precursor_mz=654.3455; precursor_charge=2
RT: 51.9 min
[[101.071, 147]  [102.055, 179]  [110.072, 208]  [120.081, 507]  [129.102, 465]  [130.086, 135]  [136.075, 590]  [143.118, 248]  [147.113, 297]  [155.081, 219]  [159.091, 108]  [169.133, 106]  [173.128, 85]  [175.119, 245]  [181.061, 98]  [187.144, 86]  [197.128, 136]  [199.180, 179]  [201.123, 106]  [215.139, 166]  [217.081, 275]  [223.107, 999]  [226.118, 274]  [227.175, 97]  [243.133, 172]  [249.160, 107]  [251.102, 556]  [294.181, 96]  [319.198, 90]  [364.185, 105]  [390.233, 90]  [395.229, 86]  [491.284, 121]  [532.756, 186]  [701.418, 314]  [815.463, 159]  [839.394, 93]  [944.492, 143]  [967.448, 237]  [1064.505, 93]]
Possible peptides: {"SYLENPLTAATK": 0.99}
PTMs: none; Elemental formula: C58H94N14O20; Calculated monoisotopic mass: 1306.6769 Da; Matched intensity: 56%; Cleavages seen: 8 of 11; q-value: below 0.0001; Organism: Homo sapiens; Order not shown by the fragments: S1-Y2, P6-L7, A10-T11
Ion assignments:
mz,ion
147.113,y1
319.198,y3
390.233,y4
491.284,y5
701.418,y7
815.463,y8
944.492,y9
251.102,b2
364.185,b3
129.102,y1-H2O
130.086,y1-NH3
223.107,a2
187.144,internal LT-CO
197.128,internal LT-H2O
215.139,internal LT
243.133,internal LE
102.055,Imm-E
136.075,Imm-Y
Probably mixed in: DEPGAWEETFK (2+, m/z 654.79): y2 294.181, y3 395.229, y6 839.394, y8 967.448, y9 1064.505

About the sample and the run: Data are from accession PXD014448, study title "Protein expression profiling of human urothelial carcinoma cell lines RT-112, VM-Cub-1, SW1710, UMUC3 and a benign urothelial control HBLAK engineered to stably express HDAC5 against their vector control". This sample is of Homo sapiens origin. Experimental condition: strain: VM-CUB-1; material: cultured cells; genotype: empty vector control; health: urothelial carcinoma; medium: DMEM GlutaMAX with 10% fetal calf serum. Digestion protease: trypsin. Fragmentation was carried out by HCD, with Q Exactive as the instrument.